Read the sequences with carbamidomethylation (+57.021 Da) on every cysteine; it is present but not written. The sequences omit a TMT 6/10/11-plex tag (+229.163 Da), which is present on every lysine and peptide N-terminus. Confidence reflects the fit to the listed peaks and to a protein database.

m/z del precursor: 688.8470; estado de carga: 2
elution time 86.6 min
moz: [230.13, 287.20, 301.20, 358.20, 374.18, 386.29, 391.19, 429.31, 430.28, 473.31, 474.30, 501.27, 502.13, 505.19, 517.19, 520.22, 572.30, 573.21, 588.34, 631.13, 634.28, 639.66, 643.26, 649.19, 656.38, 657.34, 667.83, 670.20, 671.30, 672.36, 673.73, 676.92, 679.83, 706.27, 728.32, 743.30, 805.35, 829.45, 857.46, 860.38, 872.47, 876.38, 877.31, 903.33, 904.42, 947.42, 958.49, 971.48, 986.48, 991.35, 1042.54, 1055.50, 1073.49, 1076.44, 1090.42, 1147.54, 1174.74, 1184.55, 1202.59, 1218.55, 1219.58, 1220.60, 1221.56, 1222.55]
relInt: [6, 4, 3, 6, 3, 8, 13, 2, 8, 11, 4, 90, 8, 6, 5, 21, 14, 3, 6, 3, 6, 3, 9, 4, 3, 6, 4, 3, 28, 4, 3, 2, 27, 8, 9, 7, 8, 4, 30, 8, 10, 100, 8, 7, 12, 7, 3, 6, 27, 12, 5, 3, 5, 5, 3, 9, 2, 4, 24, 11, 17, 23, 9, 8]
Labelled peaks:
- 391.19: y3 +SER
- 520.22: y4 +E
- 649.19: y5 +E
- 706.27: y6 +G
- 805.35: y7 +V
- 876.38: y8 +A
- 991.35: y9 +D
- 1090.42: y10 +V
- 287.20: b1 +G
- 386.29: b2 +V
- 501.27: b3 +D
- 572.30: b4 +A
- 671.30: b5 +V
- 728.32: b6 +G
- 857.46: b7 +E
- 986.48: b8 +E
- 1202.59: b10 +SE
- 374.18: y3-NH3
- 1055.50: b9-H2O
- 1184.55: b10-H2O
- 358.20: a2
- 473.31: a3
- 829.45: a7
- 958.49: a8
- 679.83: precursor-H2O++
- 573.21: b4 13C
- 672.36: b5 13C
- 877.31: y8 13C
Sequence: GVDAVGEESER
Match confidence: 99%
Formula: C53[13C]4H94N15[15N]O23
Precursor mass error: +0.9 ppm
Share of listed intensity explained: 66%
Bond coverage: 9 of 10
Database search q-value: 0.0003
Species: Rattus norvegicus
Observed mass: 1375.679 Da

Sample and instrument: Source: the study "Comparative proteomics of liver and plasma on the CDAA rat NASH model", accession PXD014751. In terms of species, the sample is from Rattus norvegicus. Experimental condition: strain: Han Wistar (RjHan:WI); time: 12 weeks on diet; diet: CDAA and CSAA animals mixed in one TMT plex. The peptides come from proteins digested with trypsin. Precursors were fragmented using CID; instrument: Orbitrap Fusion Lumos. Fragments were measured at unit resolution, so match them within 0.5 m/z.